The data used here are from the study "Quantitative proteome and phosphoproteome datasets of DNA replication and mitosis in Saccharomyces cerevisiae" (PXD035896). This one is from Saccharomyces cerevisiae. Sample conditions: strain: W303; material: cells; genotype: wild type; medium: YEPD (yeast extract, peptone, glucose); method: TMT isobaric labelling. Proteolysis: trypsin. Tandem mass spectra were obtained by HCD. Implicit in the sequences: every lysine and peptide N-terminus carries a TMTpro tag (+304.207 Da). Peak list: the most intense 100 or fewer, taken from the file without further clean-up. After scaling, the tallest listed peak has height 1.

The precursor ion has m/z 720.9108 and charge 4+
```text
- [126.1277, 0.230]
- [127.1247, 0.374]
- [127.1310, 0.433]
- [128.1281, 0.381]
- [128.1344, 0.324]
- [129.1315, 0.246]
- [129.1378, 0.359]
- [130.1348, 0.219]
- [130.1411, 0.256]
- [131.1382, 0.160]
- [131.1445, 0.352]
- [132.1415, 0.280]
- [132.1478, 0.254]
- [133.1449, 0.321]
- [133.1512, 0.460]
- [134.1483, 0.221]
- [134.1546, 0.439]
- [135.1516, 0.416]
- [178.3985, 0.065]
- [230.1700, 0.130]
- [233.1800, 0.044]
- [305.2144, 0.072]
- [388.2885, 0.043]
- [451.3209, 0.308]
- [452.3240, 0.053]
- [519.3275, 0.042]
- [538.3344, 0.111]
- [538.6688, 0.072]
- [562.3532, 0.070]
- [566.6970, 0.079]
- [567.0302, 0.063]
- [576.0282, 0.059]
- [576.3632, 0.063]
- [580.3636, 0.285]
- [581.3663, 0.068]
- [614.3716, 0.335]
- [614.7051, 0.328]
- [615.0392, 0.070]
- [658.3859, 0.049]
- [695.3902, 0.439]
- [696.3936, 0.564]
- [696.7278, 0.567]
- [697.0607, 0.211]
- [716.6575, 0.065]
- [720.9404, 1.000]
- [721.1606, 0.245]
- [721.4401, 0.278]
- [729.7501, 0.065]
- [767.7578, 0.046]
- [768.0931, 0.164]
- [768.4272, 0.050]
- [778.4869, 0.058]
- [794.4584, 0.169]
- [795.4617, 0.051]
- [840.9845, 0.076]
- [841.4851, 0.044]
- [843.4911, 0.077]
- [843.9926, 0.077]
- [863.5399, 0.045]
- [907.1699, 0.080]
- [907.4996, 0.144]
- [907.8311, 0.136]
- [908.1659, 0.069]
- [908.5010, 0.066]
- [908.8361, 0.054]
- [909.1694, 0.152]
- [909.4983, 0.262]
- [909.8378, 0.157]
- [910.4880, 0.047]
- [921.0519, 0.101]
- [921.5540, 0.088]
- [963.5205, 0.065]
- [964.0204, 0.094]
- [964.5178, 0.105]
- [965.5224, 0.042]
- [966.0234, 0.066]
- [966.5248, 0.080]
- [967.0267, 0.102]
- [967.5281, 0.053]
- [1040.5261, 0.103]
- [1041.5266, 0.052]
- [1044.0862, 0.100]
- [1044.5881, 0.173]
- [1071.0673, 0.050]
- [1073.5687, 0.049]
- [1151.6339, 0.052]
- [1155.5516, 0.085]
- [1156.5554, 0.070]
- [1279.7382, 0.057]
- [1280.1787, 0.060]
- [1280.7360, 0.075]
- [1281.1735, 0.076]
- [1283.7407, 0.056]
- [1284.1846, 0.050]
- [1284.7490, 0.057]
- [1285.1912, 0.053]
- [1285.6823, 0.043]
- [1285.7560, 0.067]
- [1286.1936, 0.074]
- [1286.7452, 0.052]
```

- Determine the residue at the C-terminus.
  Lysine (K)

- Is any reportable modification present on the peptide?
  No.

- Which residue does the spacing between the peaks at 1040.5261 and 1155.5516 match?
  The gap is 115.0255, which matches aspartate (D), residue mass 115.0269.

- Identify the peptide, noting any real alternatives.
  KKEEQGIDMDVDEK, confident, 99%

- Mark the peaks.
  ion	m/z
tag reporter	126.13
tag reporter	127.12
tag reporter	127.13
tag reporter	128.13
tag reporter	128.13
tag reporter	129.13
tag reporter	129.14
tag reporter	130.13
tag reporter	130.14
tag reporter	131.14
tag reporter	131.14
tag reporter	132.14
tag reporter	132.15
tag reporter	133.14
tag reporter	133.15
tag reporter	134.15
tag reporter	134.15
tag reporter	135.15
tag ion	305.21
y1	451.32
y1 isotope	452.32
b5 3+	519.33
b6 3+	538.33
b6 3+ isotope	538.67
y2-H2O	562.35
b7 3+	576.03
b7 3+ isotope	576.36
y2	580.36
y2 isotope	581.37
b8 3+	614.37
b8 3+ isotope	614.71
b8 3+ 2nd isotope	615.04
y3	695.39
b10 3+	696.39
b10 3+ isotope	696.73
b10 3+ 2nd isotope	697.06
parent-NH3 4+	716.66
b12 3+	767.76
b5 2+	778.49
y4	794.46
y4 isotope	795.46
b7 2+	863.54
b8 2+	921.05
b8 2+ isotope	921.55
y6	1040.53
y6 isotope	1041.53
b10 2+	1044.09
b10 2+ isotope	1044.59
y7	1155.55
y7 isotope	1156.56

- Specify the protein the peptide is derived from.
  UPF0642 protein YBL028C (YBL028C, P38202), residues 51 to 64.